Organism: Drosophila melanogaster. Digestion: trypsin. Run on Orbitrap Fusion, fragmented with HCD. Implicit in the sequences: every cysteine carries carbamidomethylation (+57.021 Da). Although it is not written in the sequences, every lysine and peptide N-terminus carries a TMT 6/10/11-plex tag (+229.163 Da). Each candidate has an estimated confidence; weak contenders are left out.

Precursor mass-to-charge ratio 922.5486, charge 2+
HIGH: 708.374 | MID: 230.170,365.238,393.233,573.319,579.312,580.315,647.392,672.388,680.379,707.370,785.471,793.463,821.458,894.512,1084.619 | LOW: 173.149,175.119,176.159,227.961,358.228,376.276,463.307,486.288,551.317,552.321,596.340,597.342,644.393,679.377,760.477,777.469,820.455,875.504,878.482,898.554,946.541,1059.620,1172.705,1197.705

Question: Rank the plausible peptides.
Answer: QGASVILADLPSSK (99%)

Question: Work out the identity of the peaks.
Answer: {"whole tag": 230.17, "b1": 358.23, "y1": 376.28, "y2": 463.31, "b3": 486.29, "b4": 573.32, "a5": 644.39, "y4": 647.39, "b5": 672.39, "y5": 760.48, "b6": 785.47, "y6": 875.50, "b7": 898.55, "y7": 946.54, "y8": 1059.62, "b9": 1084.62, "y9": 1172.71, "b10": 1197.71}

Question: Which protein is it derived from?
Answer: 3-hydroxyacyl-CoA dehydrogenase type-2 (scu, O18404), residues 27 to 40.

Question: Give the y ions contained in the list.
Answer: y1, y2, y4, y5, y6, y7, y8 and y9.

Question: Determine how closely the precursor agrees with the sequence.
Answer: The theoretical value, m/z 922.5483, yields a relative error of +0.3 ppm.